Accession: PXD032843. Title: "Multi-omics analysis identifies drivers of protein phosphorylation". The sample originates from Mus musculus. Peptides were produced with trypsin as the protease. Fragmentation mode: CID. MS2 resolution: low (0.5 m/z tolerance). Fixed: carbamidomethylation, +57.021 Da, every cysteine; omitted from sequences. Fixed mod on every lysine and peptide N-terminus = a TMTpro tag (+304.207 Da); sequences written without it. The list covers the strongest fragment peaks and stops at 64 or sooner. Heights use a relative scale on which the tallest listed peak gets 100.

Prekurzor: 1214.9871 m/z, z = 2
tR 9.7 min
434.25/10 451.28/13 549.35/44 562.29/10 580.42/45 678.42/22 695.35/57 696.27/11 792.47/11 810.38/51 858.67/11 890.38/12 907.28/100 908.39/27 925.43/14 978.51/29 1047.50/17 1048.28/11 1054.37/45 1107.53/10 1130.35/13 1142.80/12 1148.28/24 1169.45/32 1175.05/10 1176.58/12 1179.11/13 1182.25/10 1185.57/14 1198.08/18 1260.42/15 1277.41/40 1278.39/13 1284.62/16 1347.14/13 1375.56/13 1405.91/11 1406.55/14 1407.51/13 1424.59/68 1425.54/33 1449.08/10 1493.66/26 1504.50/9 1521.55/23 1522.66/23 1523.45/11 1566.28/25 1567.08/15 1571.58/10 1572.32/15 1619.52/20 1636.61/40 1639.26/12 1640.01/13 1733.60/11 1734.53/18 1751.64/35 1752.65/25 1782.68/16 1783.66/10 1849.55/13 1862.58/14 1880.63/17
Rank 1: EDENDAS(ph)DDEDDDEK
ID confidence: confident
Other candidates: none
Modifications: phosphorylation on S7; Molecular formula: C80[13C]14H144N19[15N]4O49P; Calculated monoisotopic mass: 2427.9572 Da; Cleavages seen: 13 of 14; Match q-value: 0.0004; Organism: Mus musculus; Stretches of unproven order: N4-D5
Fragment matches: b5 907.28 | y10-H3PO4 1424.59 | y3 695.35 | y4 810.38 | y2 580.42 | y6 1054.37 | b2 549.35 | b9-H3PO4 1277.41 | b12-H3PO4 1636.61 | y12 1751.64 | y10-H3PO4 M+1 1425.54 | y7 1169.45 | b6 978.51 | b5 M+1 908.39 | y12 M+1 1752.65 | b11-H3PO4 1521.55 | b3 or y3-NH3 678.42 | b11 1619.52 | b12 1734.53 | b7-H3PO4 1047.50 | y13 or b14-H3PO4 1880.63 | y13-H3PO4 1782.68 | y8 1284.62 | b8 1260.42 | b10-H3PO4 1406.55 | y13-H2O 1862.58 | y5 925.43 | b9-H3PO4 M+1 1278.39 | b13 1849.55 | b10-H3PO4 M+1 1407.51 | y1 451.28 | b9 1375.56 | b5-NH3 890.38 | b4 or y4-H2O 792.47 | y12-H2O 1733.60 | y3 M+1 696.27 | y13-H3PO4 M+1 1783.66 | b1 434.25 | y2-H2O 562.29 | b10 1504.50